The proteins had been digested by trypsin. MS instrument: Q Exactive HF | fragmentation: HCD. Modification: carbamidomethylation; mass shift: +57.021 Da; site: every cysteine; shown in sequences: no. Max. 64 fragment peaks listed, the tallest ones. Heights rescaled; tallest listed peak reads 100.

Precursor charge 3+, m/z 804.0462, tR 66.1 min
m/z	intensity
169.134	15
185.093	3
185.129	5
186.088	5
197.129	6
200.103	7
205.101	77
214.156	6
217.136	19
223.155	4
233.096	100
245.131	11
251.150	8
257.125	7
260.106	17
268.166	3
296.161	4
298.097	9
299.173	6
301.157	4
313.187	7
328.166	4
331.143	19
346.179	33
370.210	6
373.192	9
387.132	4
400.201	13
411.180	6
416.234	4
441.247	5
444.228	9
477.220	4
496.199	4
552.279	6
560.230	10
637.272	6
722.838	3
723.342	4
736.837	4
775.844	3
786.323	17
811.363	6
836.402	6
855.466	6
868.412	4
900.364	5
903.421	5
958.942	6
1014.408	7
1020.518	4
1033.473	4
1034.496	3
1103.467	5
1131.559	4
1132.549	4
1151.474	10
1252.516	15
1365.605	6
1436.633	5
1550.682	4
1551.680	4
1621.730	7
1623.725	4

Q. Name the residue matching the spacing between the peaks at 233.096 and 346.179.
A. For a gap of 113.083, the match is leucine or isoleucine (L/I), with residue mass 113.084.

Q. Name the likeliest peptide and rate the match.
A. TMIMQAIANAITHNNPECHLM
Certainty: 0.99

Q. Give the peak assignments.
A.
internal AI	185.129
internal AN	186.088
internal QA	200.103
a2+	205.101
internal HL-CO	223.155
b2+	233.096
y2-H2O+	245.131
internal HL	251.150
internal ANA	257.125
internal MQ	260.106
internal CH	298.097
internal IAN	299.173
internal QAI	313.187
b3-H2O+	328.166
internal MQA	331.143
b3+	346.179
internal AIAN	370.210
internal IMQ	373.192
internal PEC	387.132
y3+	400.201
internal CHL	411.180
internal IMQA	444.228
b4+	477.220
y4+	560.230
internal PECHL	637.272
y13++	775.844
y6+	786.323
y14++	811.363
y7+	900.364
y16++	903.421
y17-NH3++	958.942
y8+	1014.408
y9+	1151.474
y10+	1252.516
y11+	1365.605
y12+	1436.633
y13+	1550.682
y13+ isotope	1551.680
y14+	1621.730

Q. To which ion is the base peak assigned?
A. Identity of m/z 233.096: b2+ - the first 2 residues (TM), charge 1+.